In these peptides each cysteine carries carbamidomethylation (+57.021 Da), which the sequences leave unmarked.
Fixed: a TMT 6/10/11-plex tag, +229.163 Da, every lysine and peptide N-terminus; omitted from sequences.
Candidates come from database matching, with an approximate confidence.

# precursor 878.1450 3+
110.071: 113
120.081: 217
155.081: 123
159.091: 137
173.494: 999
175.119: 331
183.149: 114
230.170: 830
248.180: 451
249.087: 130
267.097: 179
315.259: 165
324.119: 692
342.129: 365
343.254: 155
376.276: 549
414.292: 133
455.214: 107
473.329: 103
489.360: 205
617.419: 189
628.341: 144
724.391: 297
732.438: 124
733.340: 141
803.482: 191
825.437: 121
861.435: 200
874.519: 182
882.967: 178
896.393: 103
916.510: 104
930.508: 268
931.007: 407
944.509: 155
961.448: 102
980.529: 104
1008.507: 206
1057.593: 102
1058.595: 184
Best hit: M[Oxidation]AENLGFLGPLQNQAADQIK, 0.90
Monoisotopic mass: 2631.4096 Da
Share of listed intensity explained: 32%
Precursor neutral mass: 2631.413 Da
Residues whose order the peaks leave open: M1-G6, L8-Q14, A16-D17
Peaks accounted for:
* 120.081 = immonium F
* 230.170 = cleaved tag
* 376.276 = y1
* 489.360 = y2
* 617.419 = y3
* 803.482 = y5
* 861.435 = b6
* 874.519 = y6
* 944.509 = b7-CH4SO
* 1008.507 = b7
* 1057.593 = b8-CH4SO

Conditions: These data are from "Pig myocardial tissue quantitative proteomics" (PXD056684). The sample was taken from Sus scrofa domesticus. Recorded for this sample: strain: Large White; material: myocardial tissue. Digestion was done with trypsin. Note that the data were acquired on Orbitrap Fusion with HCD fragmentation.